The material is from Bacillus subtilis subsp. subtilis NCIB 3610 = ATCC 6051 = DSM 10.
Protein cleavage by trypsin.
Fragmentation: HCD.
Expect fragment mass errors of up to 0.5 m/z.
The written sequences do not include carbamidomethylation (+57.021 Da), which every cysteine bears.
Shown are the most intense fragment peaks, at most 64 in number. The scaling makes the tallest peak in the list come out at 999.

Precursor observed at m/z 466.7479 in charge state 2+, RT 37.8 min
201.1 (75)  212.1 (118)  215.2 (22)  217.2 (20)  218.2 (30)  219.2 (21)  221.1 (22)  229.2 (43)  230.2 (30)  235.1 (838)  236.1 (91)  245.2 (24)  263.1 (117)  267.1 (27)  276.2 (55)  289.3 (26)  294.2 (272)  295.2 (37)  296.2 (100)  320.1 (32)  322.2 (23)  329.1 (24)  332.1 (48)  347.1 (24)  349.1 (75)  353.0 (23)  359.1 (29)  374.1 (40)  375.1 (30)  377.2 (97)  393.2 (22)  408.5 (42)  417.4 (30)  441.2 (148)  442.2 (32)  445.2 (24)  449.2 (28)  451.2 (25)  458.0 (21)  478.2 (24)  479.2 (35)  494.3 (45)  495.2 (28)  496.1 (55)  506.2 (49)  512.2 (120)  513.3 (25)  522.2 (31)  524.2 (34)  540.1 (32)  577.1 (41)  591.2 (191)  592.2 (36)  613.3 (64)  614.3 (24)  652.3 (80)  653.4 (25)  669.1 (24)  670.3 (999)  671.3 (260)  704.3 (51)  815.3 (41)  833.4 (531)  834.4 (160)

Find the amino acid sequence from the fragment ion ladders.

Precursor m/z 466.7479, charge 2+, neutral mass 931.481 Da.

With water plus a proton (19.018) as the starting point, the y ladder from the C-terminus reads:
y2 294.2: +275.2 = possibly C(+57.02) + D, or F + K/Q, or K/Q + M(+15.99)
y3 441.2: +147.0 = F
y4 512.2: +71.0 = A
y5 613.3: +101.1 = T
y6 670.3: +57.0 = G
y7 833.4: +163.1 = Y
End of the y ladder to MH+: 99.1 = V

b ladder, starting at 1.007 for a proton, read from the N-terminus:
b2 263.1: +262.1 = possibly D + F, or D + M(+15.99), or M + M, or V + Y
b3 320.1: +57.0 = G

What the steps support is VYGTAF{275.2}; they leave the rest open.

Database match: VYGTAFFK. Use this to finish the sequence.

275.2 Da is FK, whose residues add up to 275.163.
Total: 931.480 Da calculated, 931.481 Da from the precursor.

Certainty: 0.99
Peaks accounted for: 670.3 = y6, 235.1 = a2, 833.4 = y7, 294.2 = y2, 671.3 = y6 isotope, 834.4 = y7 isotope, 441.2 = y3, 512.2 = y4, 263.1 = b2, 652.3 = y6-H2O, 613.3 = y5, 276.2 = y2-H2O, 320.1 = b3, 442.2 = y3 isotope, 653.4 = y6-H2O isotope, 513.3 = y4 isotope, 614.3 = y5 isotope, 245.2 = b2-H2O